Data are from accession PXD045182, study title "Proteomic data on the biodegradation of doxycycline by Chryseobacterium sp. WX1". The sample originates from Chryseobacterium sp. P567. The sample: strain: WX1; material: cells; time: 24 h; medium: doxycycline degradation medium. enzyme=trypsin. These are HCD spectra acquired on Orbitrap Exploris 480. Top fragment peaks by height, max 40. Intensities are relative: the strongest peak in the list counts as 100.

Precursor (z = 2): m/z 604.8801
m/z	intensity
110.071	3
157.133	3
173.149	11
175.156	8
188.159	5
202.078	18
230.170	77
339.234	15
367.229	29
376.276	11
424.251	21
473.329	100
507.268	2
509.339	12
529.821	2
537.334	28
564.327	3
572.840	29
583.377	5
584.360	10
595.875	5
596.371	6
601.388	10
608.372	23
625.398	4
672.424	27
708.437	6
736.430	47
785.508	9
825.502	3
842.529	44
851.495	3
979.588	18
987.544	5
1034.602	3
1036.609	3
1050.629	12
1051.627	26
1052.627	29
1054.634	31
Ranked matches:
1. [TMT6plex]-HGIAQPK[TMT6plex] (firm, 99%)
Monoisotopic mass: 1207.7443 Da; Error: +1.1 ppm; Bond coverage: 6 of 6; Precursor neutral mass: 1207.746 Da
Ions assigned:
110.071	3	imm H
157.133	3	?
173.149	11	?
175.156	8	?
188.159	5	?
202.078	18	?
230.170	77	whole tag
339.234	15	a1
367.229	29	b1
376.276	11	y1
424.251	21	b2
473.329	100	y2
507.268	2	?
509.339	12	a3
529.821	2	?
537.334	28	b3
564.327	3	?
572.840	29	?
583.377	5	y3-18
584.360	10	y3-17
595.875	5	prec-18^2
596.371	6	prec-17^2
601.388	10	y3
608.372	23	b4
625.398	4	?
672.424	27	y4
708.437	6	a5
736.430	47	b5
785.508	9	y5
825.502	3	y6-17
842.529	44	y6
851.495	3	?
979.588	18	?
987.544	5	?
1034.602	3	?
1036.609	3	?
1050.629	12	?
1051.627	26	?
1052.627	29	?
1054.634	31	?